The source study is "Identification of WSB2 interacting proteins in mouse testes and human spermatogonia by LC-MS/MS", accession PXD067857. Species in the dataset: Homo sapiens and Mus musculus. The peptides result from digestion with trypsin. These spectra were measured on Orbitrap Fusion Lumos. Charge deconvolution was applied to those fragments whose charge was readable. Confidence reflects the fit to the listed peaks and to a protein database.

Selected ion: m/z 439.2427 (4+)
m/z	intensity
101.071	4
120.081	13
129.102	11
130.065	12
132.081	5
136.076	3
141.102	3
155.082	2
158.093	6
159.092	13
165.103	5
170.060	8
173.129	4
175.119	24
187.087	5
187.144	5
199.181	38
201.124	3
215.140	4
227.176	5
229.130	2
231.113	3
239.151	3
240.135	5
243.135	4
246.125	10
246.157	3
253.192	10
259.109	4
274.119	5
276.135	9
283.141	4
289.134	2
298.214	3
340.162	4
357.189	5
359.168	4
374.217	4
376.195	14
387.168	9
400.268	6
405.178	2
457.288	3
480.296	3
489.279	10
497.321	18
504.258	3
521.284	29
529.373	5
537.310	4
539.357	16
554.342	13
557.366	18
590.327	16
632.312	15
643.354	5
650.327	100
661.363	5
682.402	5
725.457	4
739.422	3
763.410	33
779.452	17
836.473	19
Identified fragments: {"175.119": "y1 +R", "457.288": "y3 +PK(cam)", "554.342": "y4 +P", "682.402": "y5 +Q", "739.422": "y6 +G", "836.473": "y7 +P", "201.124": "b2 +LS", "158.093": "y1-17", "537.310": "y4-17", "173.129": "a2", "101.071": "immonium Q", "120.081": "immonium F", "159.092": "immonium W"}
Assignment: LSWFQQKPGQPPK(cam)R (40%); or LSWFQQK(cam)PGQPPKR (25%)
Measured neutral mass: 1752.942 Da